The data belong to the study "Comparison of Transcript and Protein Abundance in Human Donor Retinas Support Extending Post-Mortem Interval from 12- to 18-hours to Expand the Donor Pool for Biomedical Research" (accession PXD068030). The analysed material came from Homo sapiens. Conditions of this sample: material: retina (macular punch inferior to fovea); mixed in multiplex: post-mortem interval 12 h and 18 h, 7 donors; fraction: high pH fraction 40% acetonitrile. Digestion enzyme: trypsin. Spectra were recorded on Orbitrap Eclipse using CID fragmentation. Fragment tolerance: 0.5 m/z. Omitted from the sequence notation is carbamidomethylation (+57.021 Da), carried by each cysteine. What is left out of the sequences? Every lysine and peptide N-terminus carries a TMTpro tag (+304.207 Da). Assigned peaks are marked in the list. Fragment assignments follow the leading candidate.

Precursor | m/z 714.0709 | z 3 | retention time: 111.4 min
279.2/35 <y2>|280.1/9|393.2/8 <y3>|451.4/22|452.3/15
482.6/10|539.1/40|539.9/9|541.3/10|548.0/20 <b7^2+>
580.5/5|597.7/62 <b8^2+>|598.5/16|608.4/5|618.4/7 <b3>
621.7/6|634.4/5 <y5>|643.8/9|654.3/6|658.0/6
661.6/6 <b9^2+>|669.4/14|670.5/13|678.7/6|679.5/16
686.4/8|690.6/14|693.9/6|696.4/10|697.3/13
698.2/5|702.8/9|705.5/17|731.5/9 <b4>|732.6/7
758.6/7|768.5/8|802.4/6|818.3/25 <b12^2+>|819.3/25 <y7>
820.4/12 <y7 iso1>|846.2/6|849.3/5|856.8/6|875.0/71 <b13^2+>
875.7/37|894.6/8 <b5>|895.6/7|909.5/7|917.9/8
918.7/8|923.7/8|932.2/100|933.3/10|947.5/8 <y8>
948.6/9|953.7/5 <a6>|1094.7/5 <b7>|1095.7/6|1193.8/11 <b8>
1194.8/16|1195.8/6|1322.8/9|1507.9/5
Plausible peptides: {"ITVLYSLVQGQQLNPY": "highly likely, 90%"}
Formula: C93[13C]7H159N21[15N]2O28 | Theoretical neutral mass: 2139.1900 Da | Bonds covered: 10 of 15 | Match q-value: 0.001 | Protein: Ubiquitin-protein ligase E3A (UBE3A, Q05086) | Location: 507-522 | Protein's organism: Homo sapiens | Observed mass: 2139.191 Da | Termini: one end was not made by the enzyme